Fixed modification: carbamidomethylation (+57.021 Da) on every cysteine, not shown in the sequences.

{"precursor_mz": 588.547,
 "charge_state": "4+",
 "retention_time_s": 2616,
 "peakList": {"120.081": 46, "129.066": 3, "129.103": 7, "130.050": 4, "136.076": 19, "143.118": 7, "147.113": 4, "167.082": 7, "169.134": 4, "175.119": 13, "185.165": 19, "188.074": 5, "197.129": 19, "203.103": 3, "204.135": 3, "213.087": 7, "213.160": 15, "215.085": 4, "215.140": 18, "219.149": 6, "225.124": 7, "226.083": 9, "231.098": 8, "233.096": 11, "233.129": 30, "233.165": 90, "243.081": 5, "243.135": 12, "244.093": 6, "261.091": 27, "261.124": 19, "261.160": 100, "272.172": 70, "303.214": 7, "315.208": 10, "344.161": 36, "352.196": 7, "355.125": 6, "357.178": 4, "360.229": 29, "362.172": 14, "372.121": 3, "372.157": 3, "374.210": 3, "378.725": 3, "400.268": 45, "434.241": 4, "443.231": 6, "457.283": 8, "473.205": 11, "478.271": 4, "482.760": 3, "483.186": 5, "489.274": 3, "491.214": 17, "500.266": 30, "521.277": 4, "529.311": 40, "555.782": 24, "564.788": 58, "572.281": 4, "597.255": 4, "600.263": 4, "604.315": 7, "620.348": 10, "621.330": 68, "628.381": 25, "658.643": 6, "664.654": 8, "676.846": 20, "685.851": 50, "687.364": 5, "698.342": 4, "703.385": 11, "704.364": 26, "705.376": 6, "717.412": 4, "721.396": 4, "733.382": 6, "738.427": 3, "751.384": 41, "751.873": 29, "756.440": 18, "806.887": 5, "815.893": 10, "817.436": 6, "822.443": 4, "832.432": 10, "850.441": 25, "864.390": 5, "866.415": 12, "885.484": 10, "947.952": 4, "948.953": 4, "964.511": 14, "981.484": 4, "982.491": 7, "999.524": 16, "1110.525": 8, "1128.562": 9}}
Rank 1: LFVPYTEMEIENEQVEKPR
Confidence in the match: 99%
Next best: none
Theoretical neutral mass: 2350.1515 Da
Share of listed intensity explained: 78%
Bonds covered: 17 of 18
Protein's organism: Homo sapiens
Observed mass: 2350.159 Da
Annotation: 120.081: Imm-F | 136.076: Imm-Y | 169.134: internal-VP-CO | 175.119: y1 | 197.129: internal-VP | 203.103: internal-TE-CO | 213.087: internal-TE-H2O | 215.140: internal-EI-CO | 225.124: internal-EI-H2O | 226.083: internal-EN-H2O | 231.098: internal-TE | 233.096: internal-EM-CO | 233.129: internal-PY-CO | 233.165: a2 | 243.081: internal-EM-H2O | 243.135: internal-EI | 244.093: internal-EN | 261.091: internal-EM | 261.124: internal-PY | 261.160: b2 | 272.172: y2 | 344.161: internal-PYT-H2O | 357.178: internal-IEN | 360.229: b3 | 362.172: internal-PYT | 378.725: y6^2 | 400.268: y3 | 434.241: y7-H2O^2 | 457.283: b4 | 491.214: internal-PYTE | 500.266: y8^2 | 529.311: y4 | 555.782: y9-H2O^2 | 564.788: y9^2 | 620.348: b5 | 621.330: y10^2 | 628.381: y5 | 664.654: y16^3 | 676.846: y11-H2O^2 | 685.851: y11^2 | 703.385: b6-H2O | 721.396: b6 | 738.427: y6-H2O | 756.440: y6 | 806.887: y13-H2O^2 | 815.893: y13^2 | 822.443: a7 | 832.432: b7-H2O | 850.441: b7 | 866.415: y14^2 | 885.484: y7 | 947.952: y15^2 | 981.484: b8 | 982.491: y8-NH3 | 999.524: y8 | 1110.525: b9 | 1128.562: y9

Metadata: The sample is from Homo sapiens. Digestion protease: trypsin. The fragmentation method was HCD.